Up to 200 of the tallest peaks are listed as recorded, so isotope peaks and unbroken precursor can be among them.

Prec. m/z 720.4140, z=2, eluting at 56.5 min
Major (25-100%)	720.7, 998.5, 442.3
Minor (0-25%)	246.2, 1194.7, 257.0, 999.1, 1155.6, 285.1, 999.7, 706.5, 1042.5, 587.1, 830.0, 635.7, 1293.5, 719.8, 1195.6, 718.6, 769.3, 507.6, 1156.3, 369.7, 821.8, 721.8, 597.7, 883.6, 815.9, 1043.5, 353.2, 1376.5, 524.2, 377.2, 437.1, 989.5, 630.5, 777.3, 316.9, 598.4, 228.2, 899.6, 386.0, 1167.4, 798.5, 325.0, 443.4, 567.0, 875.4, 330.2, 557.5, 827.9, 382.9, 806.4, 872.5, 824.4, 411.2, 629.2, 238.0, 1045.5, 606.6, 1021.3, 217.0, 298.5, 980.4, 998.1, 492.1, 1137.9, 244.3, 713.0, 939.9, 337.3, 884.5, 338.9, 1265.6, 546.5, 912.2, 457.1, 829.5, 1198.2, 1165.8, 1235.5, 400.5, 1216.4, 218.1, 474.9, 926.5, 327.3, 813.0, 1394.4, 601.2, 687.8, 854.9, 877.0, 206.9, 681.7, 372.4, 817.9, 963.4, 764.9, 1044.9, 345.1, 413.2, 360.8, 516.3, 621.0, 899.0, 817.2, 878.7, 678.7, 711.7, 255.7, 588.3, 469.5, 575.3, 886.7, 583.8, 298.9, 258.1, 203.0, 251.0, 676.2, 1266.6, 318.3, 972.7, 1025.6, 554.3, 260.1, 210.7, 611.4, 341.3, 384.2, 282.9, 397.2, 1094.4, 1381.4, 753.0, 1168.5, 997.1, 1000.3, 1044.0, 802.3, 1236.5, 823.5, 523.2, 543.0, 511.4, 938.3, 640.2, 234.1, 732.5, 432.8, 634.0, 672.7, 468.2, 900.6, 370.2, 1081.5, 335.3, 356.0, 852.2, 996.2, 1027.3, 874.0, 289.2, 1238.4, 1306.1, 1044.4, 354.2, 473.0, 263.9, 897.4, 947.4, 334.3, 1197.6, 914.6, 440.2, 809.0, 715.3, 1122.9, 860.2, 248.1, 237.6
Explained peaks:
y2+	246.2
y3+	345.1
y4+	442.3
y9+	1042.5
y10+	1155.6
b4+	285.1
b9+	883.6
b10+	998.5
b12+	1194.7
b13+	1293.5
y2-H2O+	228.2
y3-H2O+	327.3
y9-NH3+	1025.6
b10-H2O+	980.4
a4+	257.0
a5+	370.2
y4+ isotope	443.4
b9+ isotope	884.5
y9+ isotope	1043.5
b12+ isotope	1195.6
Interpretation: GGGLISELRDPVVK
Chance of being right: 0.99
Modifications: none; Calculated monoisotopic mass: 1438.8144 Da; Share of listed intensity explained: 25%; Bond coverage: 7 of 13; Precursor neutral mass: 1438.813 Da

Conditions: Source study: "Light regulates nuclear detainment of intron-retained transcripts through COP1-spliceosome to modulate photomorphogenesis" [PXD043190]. The sample was obtained from Arabidopsis thaliana. Sample conditions: genotype: DCS5 overexpression (YFP tag); treatment: immunoprecipitation bait DCS5 (YFP tag). Digestion enzyme: trypsin. How were the spectra acquired? On Orbitrap Fusion, using HCD. The fragment scans are low resolution (about ±0.5 m/z).